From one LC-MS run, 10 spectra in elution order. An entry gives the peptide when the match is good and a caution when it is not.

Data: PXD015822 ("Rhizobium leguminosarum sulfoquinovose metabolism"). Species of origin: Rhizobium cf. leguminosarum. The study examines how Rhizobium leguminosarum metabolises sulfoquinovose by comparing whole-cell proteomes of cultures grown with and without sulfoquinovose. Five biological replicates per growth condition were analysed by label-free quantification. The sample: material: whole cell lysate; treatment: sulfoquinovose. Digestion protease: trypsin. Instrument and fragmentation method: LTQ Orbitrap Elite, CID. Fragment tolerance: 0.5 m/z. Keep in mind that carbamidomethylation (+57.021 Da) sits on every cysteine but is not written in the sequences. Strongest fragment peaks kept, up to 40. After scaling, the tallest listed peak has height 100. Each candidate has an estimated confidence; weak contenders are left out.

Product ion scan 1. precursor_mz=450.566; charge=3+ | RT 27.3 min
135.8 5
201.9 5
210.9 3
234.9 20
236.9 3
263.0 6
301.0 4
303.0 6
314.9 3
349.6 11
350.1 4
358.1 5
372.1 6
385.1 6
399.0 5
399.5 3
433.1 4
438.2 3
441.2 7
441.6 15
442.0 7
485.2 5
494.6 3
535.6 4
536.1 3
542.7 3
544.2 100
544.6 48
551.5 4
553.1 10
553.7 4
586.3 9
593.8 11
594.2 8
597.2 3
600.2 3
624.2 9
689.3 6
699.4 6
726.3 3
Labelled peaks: y4 (438.2) | y5 (553.1) | y6 (624.2) | y9^2+ (494.6) | y10^2+ (544.2) | b2 (263.0) | b6 (726.3) | y3-NH3 (350.1) | a2 (234.9)
Candidate sequences:
#1 YVVHQVAN[Deamidated]AYGK (prob. 0.98)
Calculated mass: 1348.6776 Da

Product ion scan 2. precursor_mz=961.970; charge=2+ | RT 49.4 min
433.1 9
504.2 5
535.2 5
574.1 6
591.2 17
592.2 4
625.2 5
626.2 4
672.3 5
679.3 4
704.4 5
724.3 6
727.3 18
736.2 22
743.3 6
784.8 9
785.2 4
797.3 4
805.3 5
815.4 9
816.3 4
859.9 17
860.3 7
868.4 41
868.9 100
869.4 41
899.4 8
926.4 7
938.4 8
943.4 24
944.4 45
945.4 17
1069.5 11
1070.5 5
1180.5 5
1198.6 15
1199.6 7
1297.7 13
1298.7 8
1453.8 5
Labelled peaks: y5 (535.2) | y6 (672.3) | y7 (743.3) | y9 (899.4) | y11 (1069.5) | y12 (1198.6) | y13 (1297.7) | y15 (1453.8) | y15^2+ (727.3) | y16^2+ (784.8) | y18^2+ (868.9) | y19^2+ (926.4) | y10-H2O (938.4) | y18-H2O^2+ (859.9) | y11 isotope (1070.5) | y12 isotope (1199.6) | y13 isotope (1298.7)
Candidate sequences:
#1 ADPAN[Deamidated]GVVEIGGVAHGAEMK (prob. 0.85)
#2 ADPANGVVEIGGVAHGAEMK as its M+1 isotope (prob. 0.05)
A deamidated peptide is hard to tell from a heavier isotope of the unmodified one.
Calculated mass: 1921.9204 Da

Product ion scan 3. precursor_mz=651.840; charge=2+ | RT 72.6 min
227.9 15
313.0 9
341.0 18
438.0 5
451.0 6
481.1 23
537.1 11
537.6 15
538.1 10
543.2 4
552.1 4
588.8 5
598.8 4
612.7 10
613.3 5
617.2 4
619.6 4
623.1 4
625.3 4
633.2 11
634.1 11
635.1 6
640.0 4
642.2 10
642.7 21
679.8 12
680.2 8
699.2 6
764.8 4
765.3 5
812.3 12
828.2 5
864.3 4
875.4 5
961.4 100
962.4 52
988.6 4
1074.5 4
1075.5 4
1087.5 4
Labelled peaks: y4 (537.1) | y7 (864.3) | y8 (961.4) | y8^2+ (481.1) | y9 (1074.5) | y9^2+ (537.6) | b3 (227.9) | b4 (341.0) | b5 (438.0) | a4 (313.0) | parent-H2O^2+ (642.2) | y8 isotope (962.4)
Candidate sequences:
#1 GAVIPVIDMACR as its M+1 isotope (prob. 0.99)
Calculated mass: 1300.6632 Da

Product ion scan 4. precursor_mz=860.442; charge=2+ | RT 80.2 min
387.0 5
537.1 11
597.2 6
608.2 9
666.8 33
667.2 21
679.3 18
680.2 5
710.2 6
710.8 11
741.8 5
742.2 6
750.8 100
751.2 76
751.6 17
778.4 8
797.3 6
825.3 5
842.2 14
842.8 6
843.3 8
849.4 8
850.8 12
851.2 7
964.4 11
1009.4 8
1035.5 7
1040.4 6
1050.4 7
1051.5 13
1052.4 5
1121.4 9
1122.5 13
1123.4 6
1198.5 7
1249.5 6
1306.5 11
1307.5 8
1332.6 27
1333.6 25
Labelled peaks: y4 (537.1) | y5 (608.2) | y6 (679.3) | y7 (778.4) | y8 (849.4) | y9 (964.4) | y10 (1035.5) | y11 (1122.5) | y13 (1332.6) | y13^2+ (666.8) | y15^2+ (750.8) | b4 (387.0) | b6 (597.2) | b11 (1040.4) | y15-H2O^2+ (741.8) | parent-H2O^2+ (850.8) | y6 isotope (680.2) | y11 isotope (1123.4) | y13 isotope (1333.6)
Candidate sequences:
#1 FAPAPLSADAVAAFQSR as its M+1 isotope (prob. 0.85)
#2 none of these (prob. 0.15)
Calculated mass: 1717.8788 Da

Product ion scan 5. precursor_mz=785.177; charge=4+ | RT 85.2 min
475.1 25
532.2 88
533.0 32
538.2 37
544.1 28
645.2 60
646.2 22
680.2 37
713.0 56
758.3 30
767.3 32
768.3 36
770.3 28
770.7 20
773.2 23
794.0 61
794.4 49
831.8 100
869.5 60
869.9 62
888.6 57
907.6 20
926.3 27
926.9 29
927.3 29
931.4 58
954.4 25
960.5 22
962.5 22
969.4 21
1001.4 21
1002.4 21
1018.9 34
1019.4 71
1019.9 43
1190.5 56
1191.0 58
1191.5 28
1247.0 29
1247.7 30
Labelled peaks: y5 (475.1) | y6 (532.2) | y7 (645.2) | y8 (758.3) | y11 (1001.4) | y17^2+ (794.0) | b17^2+ (869.9) | b18^2+ (926.9) | b19^2+ (962.5) | b23^3+ (770.3) | b24^2+ (1190.5) | b25^2+ (1247.0) | b10-NH3 (969.4) | b20^2+ or y21^2+ (1018.9) | y6 isotope (533.0) | y7 isotope (646.2)
Candidate sequences:
#1 LLYGGSVKPANAHELMGIANVDGALIGGASLK as its M+1 isotope (prob. 0.75)
#2 LLYGGSVKPAN[Deamidated]AHELMGIANVDGALIGGASLK (prob. 0.10)
#3 none of these (prob. 0.15)
A deamidated peptide is hard to tell from a heavier isotope of the unmodified one.

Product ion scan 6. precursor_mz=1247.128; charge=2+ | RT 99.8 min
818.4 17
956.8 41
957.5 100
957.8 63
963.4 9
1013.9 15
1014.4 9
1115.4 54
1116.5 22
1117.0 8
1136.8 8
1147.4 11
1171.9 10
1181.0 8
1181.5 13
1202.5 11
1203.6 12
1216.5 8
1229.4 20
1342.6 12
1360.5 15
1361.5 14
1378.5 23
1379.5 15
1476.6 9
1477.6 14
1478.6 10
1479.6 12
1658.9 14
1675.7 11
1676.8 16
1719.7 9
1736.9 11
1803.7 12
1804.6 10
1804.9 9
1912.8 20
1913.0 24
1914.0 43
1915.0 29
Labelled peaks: y7 (818.4) | y10 (1115.4) | y11 (1202.5) | b10 (1147.4) | b13 (1378.5) | b16 (1675.7) | b17 (1803.7) | b22^2+ (1181.0) | b11-H2O (1216.5) | b13-H2O (1360.5) | y10 isotope (1116.5) | b13-H2O isotope (1361.5) | b13 isotope (1379.5) | b17 isotope (1804.6)
Candidate sequences:
#1 VTILFEGEEESGSPSLKPFLEAN (prob. 0.90)
Calculated mass: 2492.2323 Da | Termini: one end was not made by the enzyme

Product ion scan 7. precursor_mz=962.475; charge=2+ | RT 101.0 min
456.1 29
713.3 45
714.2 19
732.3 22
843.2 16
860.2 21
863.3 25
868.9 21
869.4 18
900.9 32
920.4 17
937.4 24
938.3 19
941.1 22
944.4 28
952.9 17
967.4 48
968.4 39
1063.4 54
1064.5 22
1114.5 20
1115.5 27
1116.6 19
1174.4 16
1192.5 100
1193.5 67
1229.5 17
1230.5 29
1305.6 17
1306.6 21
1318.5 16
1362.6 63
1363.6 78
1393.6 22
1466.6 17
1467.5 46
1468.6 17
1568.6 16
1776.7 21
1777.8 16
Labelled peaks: y6 (732.3) | y7 (863.3) | y9 (1063.4) | y10 (1192.5) | y11 (1305.6) | y12 (1362.6) | y16^2+ (868.9) | b17 (1776.7) | y10-H2O (1174.4) | b8-H2O (713.3) | parent-H2O^2+ (952.9) | b8-H2O isotope (714.2) | y9 isotope (1064.5) | y10 isotope (1193.5) | b17 isotope (1777.8)
Candidate sequences:
#1 GEFGGLGIEVTMEDELVK as its M+1 isotope (prob. 0.90)
Calculated mass: 1921.9343 Da

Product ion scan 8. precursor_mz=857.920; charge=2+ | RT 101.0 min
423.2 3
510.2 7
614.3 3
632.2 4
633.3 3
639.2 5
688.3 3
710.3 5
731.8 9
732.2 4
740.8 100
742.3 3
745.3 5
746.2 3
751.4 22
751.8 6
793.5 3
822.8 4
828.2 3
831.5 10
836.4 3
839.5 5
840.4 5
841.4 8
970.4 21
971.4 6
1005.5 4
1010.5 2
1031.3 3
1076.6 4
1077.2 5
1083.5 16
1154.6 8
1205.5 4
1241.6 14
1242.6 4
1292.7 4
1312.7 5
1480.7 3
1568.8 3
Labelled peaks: y3 (423.2) | y4 (510.2) | y5 (639.2) | y6 (710.3) | y7 (841.4) | y8 (970.4) | y9 (1083.5) | y10 (1154.6) | y11 (1241.6) | y12 (1312.7) | y14 (1480.7) | y14^2+ (740.8) | b7 (632.2) | b8 (745.3) | b10 (1005.5) | b11 (1076.6) | b12 (1205.5) | b13 (1292.7) | b15 (1568.8) | y14-H2O^2+ (731.8) | b7-H2O (614.3) | b8 isotope (746.2) | y8 isotope (971.4) | y11 isotope (1242.6)
Candidate sequences:
#1 YAPAASAIEMAESYLK (prob. 0.99)
Calculated mass: 1713.8284 Da | From protein: Malate dehydrogenase (mdh, B5ZSS0) | Termini: one end was not made by the enzyme

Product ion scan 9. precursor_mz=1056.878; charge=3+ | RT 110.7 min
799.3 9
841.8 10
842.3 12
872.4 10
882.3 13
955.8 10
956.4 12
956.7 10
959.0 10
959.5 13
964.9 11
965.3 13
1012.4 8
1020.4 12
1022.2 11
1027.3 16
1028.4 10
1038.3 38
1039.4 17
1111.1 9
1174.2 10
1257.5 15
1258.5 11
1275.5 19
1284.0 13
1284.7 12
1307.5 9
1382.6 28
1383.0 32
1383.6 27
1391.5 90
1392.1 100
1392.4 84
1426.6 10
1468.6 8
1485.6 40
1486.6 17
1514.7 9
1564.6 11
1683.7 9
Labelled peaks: y6 (799.3) | y8 (1027.3) | y9 (1174.2) | y10 (1275.5) | y12 (1485.6) | y16^2+ (956.4) | y17^2+ (1012.4) | y19^2+ (1111.1) | y23^2+ (1307.5) | y23^3+ (872.4) | y25^2+ (1392.1) | y12-NH3 (1468.6) | y14-NH3 (1683.7) | b16^2+ or y14-H2O^2+ (841.8) | y12 isotope (1486.6)
Candidate sequences:
#1 AWQPASGLHPVLPINTPLTFDIYDTWSK as its M+1 isotope (prob. 0.90)
Calculated mass: 3166.6128 Da

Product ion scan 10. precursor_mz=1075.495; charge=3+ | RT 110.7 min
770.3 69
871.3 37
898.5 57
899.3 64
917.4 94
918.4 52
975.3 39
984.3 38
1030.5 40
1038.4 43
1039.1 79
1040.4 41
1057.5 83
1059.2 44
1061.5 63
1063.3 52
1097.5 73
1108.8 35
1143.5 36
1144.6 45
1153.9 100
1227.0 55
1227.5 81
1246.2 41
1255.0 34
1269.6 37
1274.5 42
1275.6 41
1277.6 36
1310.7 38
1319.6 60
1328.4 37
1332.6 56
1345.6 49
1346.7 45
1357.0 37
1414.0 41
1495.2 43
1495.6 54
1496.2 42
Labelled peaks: y7 (770.3) | y8 (917.4) | y9 (1030.5) | y11 (1274.5) | y12 (1345.6) | b22^2+ (1227.0) | b23^2+ (1277.6) | b24^2+ (1328.4) | b26^2+ (1414.0) | b27^2+ (1495.2) | y8 isotope (918.4) | y11 isotope (1275.6) | y12 isotope (1346.7)
Candidate sequences:
#1 AGFDVHEATLSVEDFMQADEIFTTGNYSK as its M+2 isotope (prob. 0.90)
Calculated mass: 3221.4499 Da